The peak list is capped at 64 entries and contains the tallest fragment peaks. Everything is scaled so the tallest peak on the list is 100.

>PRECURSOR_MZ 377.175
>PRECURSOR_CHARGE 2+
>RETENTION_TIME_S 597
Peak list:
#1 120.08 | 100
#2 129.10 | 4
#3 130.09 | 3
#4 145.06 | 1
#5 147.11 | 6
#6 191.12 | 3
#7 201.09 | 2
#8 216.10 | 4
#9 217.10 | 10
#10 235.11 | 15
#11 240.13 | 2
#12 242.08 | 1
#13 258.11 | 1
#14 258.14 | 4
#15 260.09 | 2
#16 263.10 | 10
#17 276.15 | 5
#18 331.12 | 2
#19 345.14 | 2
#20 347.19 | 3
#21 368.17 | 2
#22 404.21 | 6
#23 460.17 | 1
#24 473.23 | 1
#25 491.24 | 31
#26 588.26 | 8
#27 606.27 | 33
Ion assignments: y1 147.11; y2 276.15; y3 347.19; y4 404.21; y5 491.24; y6 606.27; b2 263.10; y1-H2O 129.10; y1-NH3 130.09; y2-H2O 258.14; y5-H2O 473.23; y6-H2O 588.26; a2 235.11; parent-H2O++ 368.17; internal-SG 145.06; internal-AE 201.09; internal-SGA 216.10; internal-DSG-H2O 242.08; internal-DSG 260.09; internal-DSGA 331.12; internal-SGAE 345.14; F immonium 120.08
Peptide call: FDSGAEK
Match confidence: almost certain, 99%
Other contenders: -
Mods: none; Calculated mass: 752.3341 Da; Share of listed intensity explained: 93%; Species: Caenorhabditis elegans; Observed mass: 752.335 Da; Residues whose order the peaks leave open: none

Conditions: Source organism: Caenorhabditis elegans. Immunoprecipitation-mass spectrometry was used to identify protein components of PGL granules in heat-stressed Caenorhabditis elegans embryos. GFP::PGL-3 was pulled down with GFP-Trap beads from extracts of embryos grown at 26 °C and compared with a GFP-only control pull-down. The sample: material: embryos; treatment: heat stress (26 °C); extract: GFP-Trap immunoprecipitation. Proteolysis: trypsin. Instrument: Orbitrap Exploris 480 (fragmentation by HCD).